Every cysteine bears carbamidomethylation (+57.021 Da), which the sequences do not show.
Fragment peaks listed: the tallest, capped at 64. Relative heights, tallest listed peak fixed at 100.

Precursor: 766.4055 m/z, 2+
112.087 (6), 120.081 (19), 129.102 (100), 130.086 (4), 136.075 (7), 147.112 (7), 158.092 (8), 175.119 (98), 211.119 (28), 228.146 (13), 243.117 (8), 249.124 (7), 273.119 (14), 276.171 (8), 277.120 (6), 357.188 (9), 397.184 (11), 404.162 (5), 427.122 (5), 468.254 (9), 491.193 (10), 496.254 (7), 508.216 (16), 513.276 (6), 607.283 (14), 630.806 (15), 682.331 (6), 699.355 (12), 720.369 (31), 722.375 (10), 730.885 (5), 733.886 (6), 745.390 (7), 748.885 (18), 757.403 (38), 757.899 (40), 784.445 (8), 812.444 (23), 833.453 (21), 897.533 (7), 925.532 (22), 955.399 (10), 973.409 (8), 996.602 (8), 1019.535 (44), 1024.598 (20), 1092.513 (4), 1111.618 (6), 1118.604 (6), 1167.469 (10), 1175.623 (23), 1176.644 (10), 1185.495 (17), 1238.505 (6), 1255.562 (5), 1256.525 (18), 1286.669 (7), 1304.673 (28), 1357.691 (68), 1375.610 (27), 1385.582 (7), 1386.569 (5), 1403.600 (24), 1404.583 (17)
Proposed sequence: AREGVWILVSMDR, confident, 99%
Elemental formula: C67H110N20O19S
Mass error: -0.8 ppm
Explained intensity: 63%
Backbone bonds with an ion: 11 of 12
Observed mass: 1530.796 Da
Order taken from the database: M11-D12
Labelled peaks: 112.087 = imm R-NH3; 158.092 = y1-NH3; 175.119 = y1; 211.119 = b2-NH3; 228.146 = b2; 273.119 = y2-NH3; 357.188 = b3; 397.184 = b4-NH3; 404.162 = y3-NH3; 491.193 = y4-NH3; 496.254 = b5-NH3; 508.216 = y4; 513.276 = b5; 607.283 = y5; 682.331 = b6-NH3; 699.355 = b6; 720.369 = y6; 722.375 = y12-NH3^2+; 730.885 = y12^2+; 757.403 = p-H2O^2+; 757.899 = p-NH3^2+; 784.445 = a7; 812.444 = b7; 833.453 = y7; 897.533 = a8; 925.532 = b8; 996.602 = a9; 1019.535 = y8; 1024.598 = b9; 1111.618 = b10; 1118.604 = y9; 1175.623 = y10; 1286.669 = y11-H2O; 1304.673 = y11; 1357.691 = b12

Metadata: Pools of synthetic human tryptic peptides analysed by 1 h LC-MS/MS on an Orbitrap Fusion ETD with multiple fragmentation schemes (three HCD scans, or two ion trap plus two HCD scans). Experimental condition: run type: standard. The spectra were recorded with HCD fragmentation. Material: synthetic peptides.